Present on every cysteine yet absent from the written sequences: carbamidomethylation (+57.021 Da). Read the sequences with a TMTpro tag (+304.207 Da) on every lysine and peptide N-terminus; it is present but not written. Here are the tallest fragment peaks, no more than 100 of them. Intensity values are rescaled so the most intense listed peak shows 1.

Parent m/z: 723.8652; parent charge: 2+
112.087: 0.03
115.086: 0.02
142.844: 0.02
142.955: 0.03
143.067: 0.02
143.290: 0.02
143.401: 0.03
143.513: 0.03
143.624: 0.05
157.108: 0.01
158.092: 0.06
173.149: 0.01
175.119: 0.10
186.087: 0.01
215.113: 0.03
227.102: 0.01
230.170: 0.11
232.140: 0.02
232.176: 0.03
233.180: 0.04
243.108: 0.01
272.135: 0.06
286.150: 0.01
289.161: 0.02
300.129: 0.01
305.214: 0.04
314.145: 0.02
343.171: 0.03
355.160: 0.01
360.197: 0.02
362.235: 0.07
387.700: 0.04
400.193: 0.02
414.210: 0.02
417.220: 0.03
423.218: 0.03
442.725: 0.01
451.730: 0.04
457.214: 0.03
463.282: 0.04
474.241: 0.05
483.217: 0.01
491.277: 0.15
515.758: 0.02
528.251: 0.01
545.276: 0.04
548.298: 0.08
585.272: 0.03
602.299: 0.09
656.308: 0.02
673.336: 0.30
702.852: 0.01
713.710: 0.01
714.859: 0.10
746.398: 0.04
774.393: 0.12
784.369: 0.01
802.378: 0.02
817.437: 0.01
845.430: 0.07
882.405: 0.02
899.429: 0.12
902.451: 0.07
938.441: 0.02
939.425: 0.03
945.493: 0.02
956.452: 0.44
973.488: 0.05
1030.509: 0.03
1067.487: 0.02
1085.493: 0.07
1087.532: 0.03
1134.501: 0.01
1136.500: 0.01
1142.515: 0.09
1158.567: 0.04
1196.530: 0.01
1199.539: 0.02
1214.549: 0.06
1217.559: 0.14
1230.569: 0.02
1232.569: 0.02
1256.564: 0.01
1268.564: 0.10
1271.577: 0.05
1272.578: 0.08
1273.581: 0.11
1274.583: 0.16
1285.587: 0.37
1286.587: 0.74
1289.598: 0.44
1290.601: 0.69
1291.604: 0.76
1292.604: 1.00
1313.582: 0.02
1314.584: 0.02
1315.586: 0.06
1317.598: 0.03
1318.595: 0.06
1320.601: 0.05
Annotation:
175.12	y1 +R
232.14	y2 +G
289.16	y3 +G
360.20	y4 +A
417.22	y5 +G
474.24	y6 +G
545.28	y7 +A
602.30	y8 +G
673.34	y9 +A
802.38	y10 +E
899.43	y11 +P
956.45	y12 +G
1085.49	y13 +E
362.24	b1 +G
491.28	b2 +E
548.30	b3 +G
774.39	b5 +PE
845.43	b6 +A
902.45	b7 +G
973.49	b8 +A
1030.51	b9 +G
1087.53	b10 +G
1158.57	b11 +A
157.11	y1-H2O
158.09	y1-NH3
215.11	y2-NH3
272.14	y3-NH3
343.17	y4-NH3
400.19	y5-NH3
457.21	y6-NH3
528.25	y7-NH3
585.27	y8-NH3
656.31	y9-NH3
784.37	y10-H2O
882.41	y11-NH3
938.44	y12-H2O
939.43	y12-NH3
1067.49	y13-H2O
463.28	a2
746.40	a5
817.44	a6
945.49	a8
714.86	p-H2O++
186.09	int GAG
243.11	int GAGG
355.16	int GPEA
483.22	int PEAGAG
112.09	immonium R-NH3
305.21	intact tag
Peptide matches:
- GEGPEAGAGGAGGR, confident
Modifications: only the fixed ones; Molecular formula: C52[13C]7H96N18[15N]2O22; Theoretical neutral mass: 1445.7184 Da; Precursor mass error: -1.7 ppm; Share of listed intensity explained: 32%; Bonds covered: 13 of 13; Species: Homo sapiens; Residues whose order the peaks leave open: none

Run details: Sample source (organism): Homo sapiens. The peptides result from digestion with trypsin. Precursors were fragmented using HCD; instrument: Orbitrap Exploris 480.